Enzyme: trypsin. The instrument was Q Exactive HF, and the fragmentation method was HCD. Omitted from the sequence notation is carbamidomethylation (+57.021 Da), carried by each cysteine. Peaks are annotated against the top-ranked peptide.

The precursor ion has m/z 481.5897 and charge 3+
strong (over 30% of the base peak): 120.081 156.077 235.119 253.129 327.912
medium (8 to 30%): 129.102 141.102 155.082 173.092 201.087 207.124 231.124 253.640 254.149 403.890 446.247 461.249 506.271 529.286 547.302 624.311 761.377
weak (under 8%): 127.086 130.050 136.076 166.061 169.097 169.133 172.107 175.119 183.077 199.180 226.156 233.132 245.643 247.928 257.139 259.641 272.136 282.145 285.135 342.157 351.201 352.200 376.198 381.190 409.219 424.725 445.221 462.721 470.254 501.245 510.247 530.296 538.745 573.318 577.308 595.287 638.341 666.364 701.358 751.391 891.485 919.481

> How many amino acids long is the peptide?
A total of 14 residues.

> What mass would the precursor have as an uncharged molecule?
Multiplying (m/z − 1.00728) by 3 gives a neutral mass of 1441.747 Da.

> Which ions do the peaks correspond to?
156.077: y1 +H
253.129: y2 +P
352.200: y3 +V
409.219: y4 +G
506.271: y5 +P
253.640: y5²⁺
577.308: y6 +A
201.087: b2 +EA
235.119: y2-H2O
183.077: b2-H2O
282.145: b3-H2O
547.302: b5-H2O
751.391: b7-H2O
376.198: b7-H2O²⁺
424.725: b8-H2O²⁺
919.481: b9-H2O
173.092: a2
127.086: internal GP-CO
141.102: internal PA-CO
155.082: internal GP
169.097: internal PA
254.149: internal PGV
257.139: internal HF-CO
285.135: internal HF
342.157: internal HFG
351.201: internal PGVP
470.254: internal KHFG
120.081: imm(F)

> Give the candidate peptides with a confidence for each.
EAVKHFGPAPGVPH
Match confidence: 0.99

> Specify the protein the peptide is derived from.
Large ribosomal subunit protein eL18z (RPL18A, O22254), residues 147 to 160; number of other genes with the same peptide: 7.

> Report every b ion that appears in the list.
b2.

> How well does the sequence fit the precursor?
Compared with the calculated m/z (481.5895), the error amounts to +0.4 ppm.

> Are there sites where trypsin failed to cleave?
Cleavage was missed after K4, for a total of 1.